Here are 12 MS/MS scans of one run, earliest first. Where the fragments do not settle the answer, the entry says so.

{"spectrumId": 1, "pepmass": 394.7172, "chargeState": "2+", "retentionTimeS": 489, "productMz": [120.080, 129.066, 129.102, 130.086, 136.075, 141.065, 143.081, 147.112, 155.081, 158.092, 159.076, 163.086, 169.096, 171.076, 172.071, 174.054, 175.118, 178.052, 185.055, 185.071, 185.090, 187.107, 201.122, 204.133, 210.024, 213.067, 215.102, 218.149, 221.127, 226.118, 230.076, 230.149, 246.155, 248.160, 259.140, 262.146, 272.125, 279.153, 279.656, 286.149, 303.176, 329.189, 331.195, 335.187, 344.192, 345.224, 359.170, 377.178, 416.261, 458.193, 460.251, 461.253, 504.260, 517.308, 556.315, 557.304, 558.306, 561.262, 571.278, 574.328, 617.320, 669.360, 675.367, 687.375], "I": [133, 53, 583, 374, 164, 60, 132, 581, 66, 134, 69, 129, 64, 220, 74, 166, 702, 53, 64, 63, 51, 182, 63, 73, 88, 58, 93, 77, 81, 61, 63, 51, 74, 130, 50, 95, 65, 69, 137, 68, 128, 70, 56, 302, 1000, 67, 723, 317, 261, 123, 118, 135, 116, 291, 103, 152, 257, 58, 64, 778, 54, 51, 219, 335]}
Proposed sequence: TP(ox)GTLQR (prob. 90%)
Protein match: ADAMTS-like protein 4 (ADAMTSL4, Q6UY14)
Location: 638-644
Protein's organism: Homo sapiens
Observed mass: 787.420 Da
Labelled peaks:
141.065  int GT-H2O
143.081  int P(ox)G-CO
158.092  y(1)-NH3
159.076  int GT
171.076  int P(ox)G
175.118  y(1)
187.107  a(2)
215.102  b(2)
272.125  b(3)
279.153  y(5)-NH3 2+
286.149  y(2)-NH3
303.176  y(2)
335.187  y(6)-H2O 2+
344.192  y(6) 2+
416.261  y(3)
517.308  y(4)
556.315  y(5)-H2O
557.304  y(5)-NH3
574.328  y(5)
669.360  y(6)-H2O
687.375  y(6)

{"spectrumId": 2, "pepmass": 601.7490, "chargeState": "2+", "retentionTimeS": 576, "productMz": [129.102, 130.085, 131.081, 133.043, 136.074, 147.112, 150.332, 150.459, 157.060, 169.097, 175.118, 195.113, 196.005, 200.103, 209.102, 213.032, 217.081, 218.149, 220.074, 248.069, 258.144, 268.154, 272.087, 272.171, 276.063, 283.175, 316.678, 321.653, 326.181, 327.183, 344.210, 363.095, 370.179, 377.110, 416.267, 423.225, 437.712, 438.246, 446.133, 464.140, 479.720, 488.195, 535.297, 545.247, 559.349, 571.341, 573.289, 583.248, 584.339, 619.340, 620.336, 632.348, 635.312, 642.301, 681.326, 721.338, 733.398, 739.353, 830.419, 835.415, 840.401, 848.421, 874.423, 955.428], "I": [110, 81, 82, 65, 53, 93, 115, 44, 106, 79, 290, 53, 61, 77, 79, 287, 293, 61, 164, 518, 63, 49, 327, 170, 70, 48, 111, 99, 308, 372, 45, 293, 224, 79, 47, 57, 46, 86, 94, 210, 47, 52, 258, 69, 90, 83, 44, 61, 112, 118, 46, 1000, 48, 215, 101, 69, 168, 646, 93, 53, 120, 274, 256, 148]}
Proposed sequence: SC(cam)DTPPP(ox)C(cam)PR (prob. 65%) / anything else (prob. 35%)
Observed mass: 1201.483 Da
Labelled peaks:
133.043  imm C(cam)
175.118  y(1)
220.074  a(2)
248.069  b(2)
272.171  y(2)
321.653  y(5) 2+
363.095  b(3)
370.179  y(6) 2+
377.110  int C(cam)DT
446.133  b(4)-H2O
464.140  b(4)
545.247  y(4)
642.301  y(5)
739.353  y(6)
840.401  y(7)
955.428  y(8)

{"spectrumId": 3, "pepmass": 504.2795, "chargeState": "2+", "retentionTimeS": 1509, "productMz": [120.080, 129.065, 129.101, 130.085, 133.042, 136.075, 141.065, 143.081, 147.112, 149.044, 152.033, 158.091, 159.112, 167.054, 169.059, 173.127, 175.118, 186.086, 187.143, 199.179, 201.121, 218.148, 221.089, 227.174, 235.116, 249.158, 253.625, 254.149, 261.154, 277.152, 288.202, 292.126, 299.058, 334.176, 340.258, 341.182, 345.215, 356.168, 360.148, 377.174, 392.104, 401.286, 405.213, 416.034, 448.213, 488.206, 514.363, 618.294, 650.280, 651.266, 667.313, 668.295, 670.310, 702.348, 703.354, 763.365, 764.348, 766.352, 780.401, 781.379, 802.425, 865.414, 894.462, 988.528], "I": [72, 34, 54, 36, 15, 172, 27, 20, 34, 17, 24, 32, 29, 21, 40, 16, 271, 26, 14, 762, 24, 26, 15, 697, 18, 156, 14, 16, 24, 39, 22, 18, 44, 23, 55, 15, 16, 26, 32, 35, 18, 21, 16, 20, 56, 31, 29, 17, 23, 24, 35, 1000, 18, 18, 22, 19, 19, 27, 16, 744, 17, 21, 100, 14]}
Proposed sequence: LLIYGASS(fo)R (prob. 45%) / LLIYGAS(fo)SR (prob. 45%)
The doubt is over which residue is modified.
Protein match: Immunoglobulin kappa variable 3-20 (IGKV3-20, P01619)
Location: 67-75
Protein's organism: Homo sapiens
Observed mass: 1006.544 Da
Labelled peaks, assuming the first:
129.065  int GA
136.075  imm Y
158.091  y(1)-NH3
175.118  y(1)
199.179  a(2)
221.089  int YG
227.174  b(2)
249.158  int IY-CO
277.152  int IY
292.126  int YGA
334.176  int IYG
340.258  b(3)
360.148  y(3)-NH3
377.174  y(3)
405.213  int IYGA
448.213  y(4)
488.206  y(5)-NH3
650.280  y(6)-H2O
651.266  y(6)-NH3
668.295  y(6)
763.365  y(7)-H2O
764.348  y(7)-NH3
781.379  y(7)
894.462  y(8)

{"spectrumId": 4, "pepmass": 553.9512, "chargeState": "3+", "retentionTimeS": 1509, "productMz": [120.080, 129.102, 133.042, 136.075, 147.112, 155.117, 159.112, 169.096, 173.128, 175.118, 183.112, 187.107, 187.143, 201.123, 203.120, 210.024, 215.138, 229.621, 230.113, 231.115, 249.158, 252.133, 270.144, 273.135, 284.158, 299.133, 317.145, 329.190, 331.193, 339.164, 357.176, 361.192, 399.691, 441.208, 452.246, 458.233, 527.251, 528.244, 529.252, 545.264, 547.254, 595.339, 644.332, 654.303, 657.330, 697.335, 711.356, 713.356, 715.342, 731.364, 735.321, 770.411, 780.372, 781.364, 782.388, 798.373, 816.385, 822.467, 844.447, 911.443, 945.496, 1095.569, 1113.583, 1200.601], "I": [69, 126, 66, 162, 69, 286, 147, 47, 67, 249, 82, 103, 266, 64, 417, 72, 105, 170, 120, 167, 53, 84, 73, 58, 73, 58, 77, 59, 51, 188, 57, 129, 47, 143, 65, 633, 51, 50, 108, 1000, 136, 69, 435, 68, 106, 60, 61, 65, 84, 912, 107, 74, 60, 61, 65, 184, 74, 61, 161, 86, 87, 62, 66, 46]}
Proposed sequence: VMTQSPATLSVSPGER (prob. 99%)
Observed mass: 1658.832 Da
Labelled peaks:
159.112  int SV-CO
169.096  int PA
173.128  int LS-CO
175.118  y(1)
183.112  int LS-H2O
187.107  int SV
187.143  int TL-CO
201.123  int LS
203.120  a(2)
215.138  int TL
229.621  y(4) 2+
230.113  int TQ
231.115  b(2)
252.133  int PAT-H2O
270.144  int PAT
273.135  y(5) 2+
284.158  int VSP
299.133  int TQS-H2O
317.145  int TQS
357.176  y(7)-H2O 2+
441.208  y(4)-NH3
458.233  y(4)
527.251  y(5)-H2O
528.244  y(5)-NH3
545.264  y(5)
547.254  b(5)
644.332  y(6)
697.335  b(7)-H2O
713.356  y(7)-H2O
715.342  b(7)
731.364  y(7)
798.373  b(8)-H2O
816.385  b(8)
844.447  y(8)
945.496  y(9)
1095.569  y(11)-H2O
1113.583  y(11)

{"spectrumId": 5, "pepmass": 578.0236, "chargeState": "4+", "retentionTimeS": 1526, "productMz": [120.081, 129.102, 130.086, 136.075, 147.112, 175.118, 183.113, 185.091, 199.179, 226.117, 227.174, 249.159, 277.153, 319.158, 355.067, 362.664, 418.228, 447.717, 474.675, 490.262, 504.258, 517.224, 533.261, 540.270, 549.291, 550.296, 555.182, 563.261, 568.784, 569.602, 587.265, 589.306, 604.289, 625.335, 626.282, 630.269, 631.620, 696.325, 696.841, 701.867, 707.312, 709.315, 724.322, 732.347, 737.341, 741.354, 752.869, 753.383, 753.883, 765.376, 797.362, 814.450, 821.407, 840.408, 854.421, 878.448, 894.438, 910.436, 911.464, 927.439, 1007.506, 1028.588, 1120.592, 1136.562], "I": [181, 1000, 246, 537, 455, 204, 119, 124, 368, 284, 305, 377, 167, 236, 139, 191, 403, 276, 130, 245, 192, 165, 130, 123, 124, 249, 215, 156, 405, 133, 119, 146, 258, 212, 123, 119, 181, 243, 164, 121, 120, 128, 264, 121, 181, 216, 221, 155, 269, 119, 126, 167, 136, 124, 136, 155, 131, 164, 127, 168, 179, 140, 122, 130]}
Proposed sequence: unknown
Observed mass: 2308.065 Da

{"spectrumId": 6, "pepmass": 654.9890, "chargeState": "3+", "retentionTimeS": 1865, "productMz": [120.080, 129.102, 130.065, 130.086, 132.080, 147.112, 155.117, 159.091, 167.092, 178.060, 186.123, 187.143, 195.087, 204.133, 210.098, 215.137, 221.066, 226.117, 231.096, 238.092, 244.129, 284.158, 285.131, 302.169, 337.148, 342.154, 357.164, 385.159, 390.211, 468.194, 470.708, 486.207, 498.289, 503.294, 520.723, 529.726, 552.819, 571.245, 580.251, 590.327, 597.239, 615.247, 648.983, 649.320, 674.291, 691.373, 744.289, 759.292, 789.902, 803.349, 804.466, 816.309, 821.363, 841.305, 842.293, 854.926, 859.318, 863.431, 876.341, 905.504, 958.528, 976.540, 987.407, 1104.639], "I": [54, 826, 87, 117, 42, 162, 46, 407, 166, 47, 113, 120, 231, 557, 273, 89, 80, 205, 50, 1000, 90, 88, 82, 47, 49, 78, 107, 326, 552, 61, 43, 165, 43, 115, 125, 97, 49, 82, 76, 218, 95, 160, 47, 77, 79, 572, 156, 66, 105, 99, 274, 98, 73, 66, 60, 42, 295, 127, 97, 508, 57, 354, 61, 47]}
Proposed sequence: (carb)-GHFTEEDKATITSLWGK (prob. 90%)
Observed mass: 1961.945 Da
Labelled peaks:
120.080  imm F
129.102  y(1)-H2O
130.086  y(1)-NH3
147.112  y(1)
159.091  imm W
186.123  y(2)-H2O
187.143  int TI-CO
204.133  y(2)
210.098  a(2)
215.137  int TI
231.096  int TE
238.092  b(2)
244.129  int DK
284.158  int ITS-H2O
285.131  int HF
302.169  int ITS
357.164  a(3)
385.159  b(3)
390.211  y(3)
468.194  b(4)-H2O
486.207  b(4)
503.294  y(4)
520.723  b(9)-H2O 2+
529.726  b(9) 2+
552.819  y(10) 2+
571.245  b(10)-H2O 2+
580.251  b(10) 2+
590.327  y(5)
597.239  b(5)-H2O
615.247  b(5)
648.983  precursor-H2O 3+
649.320  precursor-H2O 3+ 13C
691.373  y(6)
744.289  b(6)
789.902  y(14) 2+
804.466  y(7)
841.305  b(7)-H2O
854.926  y(15)-NH3 2+
859.318  b(7)
863.431  y(15) 2+
905.504  y(8)
958.528  y(9)-H2O
976.540  y(9)
987.407  b(8)
1104.639  y(10)

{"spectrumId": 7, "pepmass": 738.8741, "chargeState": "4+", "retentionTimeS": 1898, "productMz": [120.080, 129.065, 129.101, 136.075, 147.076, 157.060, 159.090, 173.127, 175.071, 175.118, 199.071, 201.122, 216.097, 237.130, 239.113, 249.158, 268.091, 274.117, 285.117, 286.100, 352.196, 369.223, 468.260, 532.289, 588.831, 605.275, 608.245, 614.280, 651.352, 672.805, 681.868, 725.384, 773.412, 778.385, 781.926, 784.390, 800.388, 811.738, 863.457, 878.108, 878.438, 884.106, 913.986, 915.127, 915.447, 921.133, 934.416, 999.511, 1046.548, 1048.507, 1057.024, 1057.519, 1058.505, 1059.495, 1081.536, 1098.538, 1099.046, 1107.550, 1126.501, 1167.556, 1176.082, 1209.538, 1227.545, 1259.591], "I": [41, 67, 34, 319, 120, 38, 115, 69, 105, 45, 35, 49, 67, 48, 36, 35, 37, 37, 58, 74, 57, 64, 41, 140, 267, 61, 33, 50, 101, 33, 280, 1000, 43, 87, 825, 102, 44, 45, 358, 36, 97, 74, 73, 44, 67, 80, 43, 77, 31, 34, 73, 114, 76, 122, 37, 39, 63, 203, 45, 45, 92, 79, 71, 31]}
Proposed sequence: unidentified
Observed mass: 2951.467 Da

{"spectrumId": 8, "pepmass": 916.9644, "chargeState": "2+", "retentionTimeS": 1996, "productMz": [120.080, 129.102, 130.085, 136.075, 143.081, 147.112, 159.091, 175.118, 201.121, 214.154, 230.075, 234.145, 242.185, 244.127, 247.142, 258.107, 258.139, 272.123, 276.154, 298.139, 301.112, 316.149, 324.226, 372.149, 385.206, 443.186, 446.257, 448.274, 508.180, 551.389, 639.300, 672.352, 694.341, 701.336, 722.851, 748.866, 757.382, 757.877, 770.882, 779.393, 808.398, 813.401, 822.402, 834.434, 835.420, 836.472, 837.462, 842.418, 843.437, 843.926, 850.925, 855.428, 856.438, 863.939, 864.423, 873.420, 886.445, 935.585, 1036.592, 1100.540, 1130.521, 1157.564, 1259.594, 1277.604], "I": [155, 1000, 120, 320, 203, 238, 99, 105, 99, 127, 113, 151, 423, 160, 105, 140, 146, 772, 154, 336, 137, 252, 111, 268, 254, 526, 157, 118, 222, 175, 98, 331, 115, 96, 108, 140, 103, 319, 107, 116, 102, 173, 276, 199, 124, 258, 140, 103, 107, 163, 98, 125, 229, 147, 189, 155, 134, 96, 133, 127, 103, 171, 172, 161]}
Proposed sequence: DTVIKPLLVEPEGLEK with an iron(III) ion in place of three protons (+52.911 Da); the site is not settled (prob. 40%) / anything else (prob. 60%)
Observed mass: 1831.914 Da
Labelled peaks:
129.102  y(1)-H2O
130.085  y(1)-NH3
147.112  y(1)
276.154  y(2)
298.139  b(3)-H2O
316.149  b(3)
446.257  y(4)
672.352  y(6)
694.341  b(12) 2+
722.851  b(13) 2+
770.882  b(14)-NH3 2+
779.393  b(14) 2+
843.926  b(15) 2+
850.925  y(15)-NH3 2+
1259.594  y(11)-NH3

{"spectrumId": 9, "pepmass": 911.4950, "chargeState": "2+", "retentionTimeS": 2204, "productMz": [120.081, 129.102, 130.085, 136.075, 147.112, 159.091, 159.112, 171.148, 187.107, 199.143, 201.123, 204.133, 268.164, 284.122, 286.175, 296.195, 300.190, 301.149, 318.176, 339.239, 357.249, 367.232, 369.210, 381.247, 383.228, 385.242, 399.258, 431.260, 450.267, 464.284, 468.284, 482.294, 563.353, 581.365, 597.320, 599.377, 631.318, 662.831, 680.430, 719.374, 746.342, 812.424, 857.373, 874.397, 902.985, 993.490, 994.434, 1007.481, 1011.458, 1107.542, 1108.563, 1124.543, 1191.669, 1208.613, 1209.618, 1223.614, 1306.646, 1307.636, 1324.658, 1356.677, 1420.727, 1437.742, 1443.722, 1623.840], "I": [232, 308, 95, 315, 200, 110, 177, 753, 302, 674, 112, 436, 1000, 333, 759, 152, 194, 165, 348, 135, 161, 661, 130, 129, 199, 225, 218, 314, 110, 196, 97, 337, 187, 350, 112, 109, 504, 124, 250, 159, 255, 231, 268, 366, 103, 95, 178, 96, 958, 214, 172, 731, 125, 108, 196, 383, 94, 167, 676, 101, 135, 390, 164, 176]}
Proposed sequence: unassigned
Observed mass: 1820.975 Da

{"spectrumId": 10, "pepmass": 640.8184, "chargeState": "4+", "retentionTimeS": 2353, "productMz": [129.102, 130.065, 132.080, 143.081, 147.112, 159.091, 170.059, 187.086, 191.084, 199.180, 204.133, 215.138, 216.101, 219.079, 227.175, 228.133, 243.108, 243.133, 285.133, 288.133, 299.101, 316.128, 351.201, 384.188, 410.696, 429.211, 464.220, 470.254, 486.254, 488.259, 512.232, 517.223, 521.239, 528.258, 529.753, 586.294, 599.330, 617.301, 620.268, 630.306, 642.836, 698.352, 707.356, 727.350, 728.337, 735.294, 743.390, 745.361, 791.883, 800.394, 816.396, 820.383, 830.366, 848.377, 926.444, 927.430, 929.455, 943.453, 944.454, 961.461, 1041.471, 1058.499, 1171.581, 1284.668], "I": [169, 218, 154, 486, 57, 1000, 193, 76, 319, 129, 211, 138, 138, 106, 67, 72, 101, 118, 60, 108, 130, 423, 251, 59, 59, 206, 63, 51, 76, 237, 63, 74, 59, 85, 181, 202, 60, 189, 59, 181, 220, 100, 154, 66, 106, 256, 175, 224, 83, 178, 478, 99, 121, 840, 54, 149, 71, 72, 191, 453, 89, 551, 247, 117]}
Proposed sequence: SM(ox)GGKE(me)DLIWELLNQAQEHFGK (prob. 50%) / SM(ox)GGK(me)EDLIWELLNQAQEHFGK (prob. 25%) / SM(ox)GGKED(me)LIWELLNQAQEHFGK (prob. 10%)
The doubt is over which residue is modified.
Protein match: Serotransferrin (TF, P02787)
Location: 274-295
Protein's organism: Homo sapiens
Observed mass: 2559.244 Da
Labelled peaks, assuming the first:
129.102  y(1)-H2O
147.112  y(1)
159.091  imm W
199.180  int LI-CO
204.133  y(2)
215.138  int EL-CO
227.175  int LI
228.133  int LN
243.108  int NQ
243.133  int EL
285.133  int HF
288.133  int WE-CO
316.128  int WE
351.201  y(3)
429.211  int IWE
464.220  y(8)-NH3 2+
488.259  y(4)
521.239  y(9)-NH3 2+
529.753  y(9) 2+
586.294  y(10) 2+
617.301  y(5)
620.268  b(6)
642.836  y(11) 2+
698.352  y(12)-H2O 2+
707.356  y(12) 2+
727.350  y(6)-H2O
728.337  y(6)-NH3
735.294  b(7)
745.361  y(6)
791.883  y(13)-NH3 2+
800.394  y(13) 2+
816.396  y(7)
820.383  a(8)
830.366  b(8)-H2O
848.377  b(8)
926.444  y(8)-H2O
927.430  y(8)-NH3
943.453  b(9)-H2O
944.454  y(8)
961.461  b(9)
1041.471  y(9)-NH3
1058.499  y(9)
1171.581  y(10)
1284.668  y(11)

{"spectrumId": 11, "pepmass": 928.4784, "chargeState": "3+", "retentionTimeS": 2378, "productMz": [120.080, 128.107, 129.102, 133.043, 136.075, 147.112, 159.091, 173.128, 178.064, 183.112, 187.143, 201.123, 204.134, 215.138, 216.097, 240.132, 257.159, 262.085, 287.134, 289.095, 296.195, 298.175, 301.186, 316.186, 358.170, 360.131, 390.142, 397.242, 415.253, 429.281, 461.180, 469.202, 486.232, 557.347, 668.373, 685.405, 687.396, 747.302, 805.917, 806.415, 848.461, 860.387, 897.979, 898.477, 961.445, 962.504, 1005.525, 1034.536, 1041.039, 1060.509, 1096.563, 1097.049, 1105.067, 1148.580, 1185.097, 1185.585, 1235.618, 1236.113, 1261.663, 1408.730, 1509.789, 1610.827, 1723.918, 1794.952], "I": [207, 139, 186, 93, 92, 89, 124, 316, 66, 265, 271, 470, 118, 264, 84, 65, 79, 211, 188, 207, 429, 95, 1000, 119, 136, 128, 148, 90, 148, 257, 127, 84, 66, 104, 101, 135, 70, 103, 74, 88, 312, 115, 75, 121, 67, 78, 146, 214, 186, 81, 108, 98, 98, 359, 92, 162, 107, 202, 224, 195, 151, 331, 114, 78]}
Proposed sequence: VTITC(cam)R(me)ASQGISNYLAWYQQKPGK (prob. 70%) / anything else (prob. 30%)
Observed mass: 2782.413 Da
Labelled peaks:
129.102  y(1)-H2O
133.043  imm C(cam)
136.075  imm Y
147.112  y(1)
159.091  imm W
173.128  a(2)
183.112  b(2)-H2O
187.143  int TI-CO
201.123  b(2)
204.134  y(2)
215.138  int TI
216.097  int SQ
257.159  int QK
262.085  int TC(cam)
287.134  int ASQ
296.195  b(3)-H2O
298.175  int TIT-H2O
301.186  y(3)
316.186  int TIT
397.242  b(4)-H2O
415.253  b(4)
429.281  y(4)
557.347  y(5)
668.373  y(6)-NH3
685.405  y(6)
848.461  y(7)
1034.536  y(8)
1096.563  y(19)-NH3 2+
1105.067  y(19) 2+
1185.097  y(20) 2+
1235.618  y(21) 2+
1236.113  y(21) 2+ 13C

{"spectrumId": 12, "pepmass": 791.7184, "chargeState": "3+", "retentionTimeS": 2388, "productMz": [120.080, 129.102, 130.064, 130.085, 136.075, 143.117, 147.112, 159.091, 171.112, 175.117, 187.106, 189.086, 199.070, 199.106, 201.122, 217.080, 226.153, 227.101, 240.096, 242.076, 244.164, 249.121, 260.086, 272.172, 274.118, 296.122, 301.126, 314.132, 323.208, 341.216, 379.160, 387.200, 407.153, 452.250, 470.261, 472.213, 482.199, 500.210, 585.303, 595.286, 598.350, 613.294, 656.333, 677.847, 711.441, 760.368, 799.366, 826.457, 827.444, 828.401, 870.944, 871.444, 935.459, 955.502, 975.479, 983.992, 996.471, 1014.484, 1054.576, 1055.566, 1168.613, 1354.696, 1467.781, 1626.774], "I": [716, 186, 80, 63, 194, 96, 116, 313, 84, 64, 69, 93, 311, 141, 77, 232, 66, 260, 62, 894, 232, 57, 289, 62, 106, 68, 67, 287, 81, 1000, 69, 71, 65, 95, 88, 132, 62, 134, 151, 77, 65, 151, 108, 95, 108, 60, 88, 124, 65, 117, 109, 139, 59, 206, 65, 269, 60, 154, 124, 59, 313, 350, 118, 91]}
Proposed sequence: (carb)-SEFPESWLWNVEDLKEPPK (prob. 85%) / anything else (prob. 15%)
Protein match: Complement C3 (C3, P01024)
Location: 765-783
Protein's organism: Homo sapiens
Observed mass: 2372.133 Da
Labelled peaks:
120.080  imm F
129.102  y(1)-H2O
130.085  y(1)-NH3
147.112  y(1)
159.091  imm W
171.112  y(3) 2+
189.086  int ES-CO
199.070  int ES-H2O
199.106  int PE-CO
217.080  int ES
226.153  y(2)-H2O
227.101  int PE
242.076  b(2)-H2O
244.164  y(2)
260.086  b(2)
274.118  int SW
296.122  int PES-H2O
301.126  int WN
314.132  int PES
323.208  y(3)-H2O
341.216  y(3)
379.160  a(3)
387.200  int SWL
407.153  b(3)
452.250  y(4)-H2O
470.261  y(4)
500.210  int PESW
598.350  y(5)
613.294  int PESWL
656.333  y(16) 3+
677.847  y(11) 2+
711.441  y(6)
826.457  y(7)
827.444  y(13) 2+
870.944  y(14) 2+
871.444  y(14) 2+ 13C
935.459  y(15) 2+
955.502  y(8)
975.479  y(16)-NH3 2+
983.992  y(16) 2+
1054.576  y(9)
1168.613  y(10)
1354.696  y(11)
1467.781  y(12)

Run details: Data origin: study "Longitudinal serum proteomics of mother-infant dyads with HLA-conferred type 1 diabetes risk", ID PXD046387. The sample analysed here came from Homo sapiens. Serum proteomes were profiled longitudinally in mother-infant dyads with HLA-conferred type 1 diabetes susceptibility, where infants were weaned to extensively hydrolyzed or regular infant formula. Maternal samples were taken in pregnancy, at delivery and postpartum, and infant samples from cord blood onward, to study feeding effects, dyad correlations and perinatal and age-related changes. Sample details: material: cord blood serum; clinical group: HLA-conferred type 1 diabetes risk; time: birth. The protease used was trypsin. Fragment spectra were generated by HCD and measured on Q Exactive HF.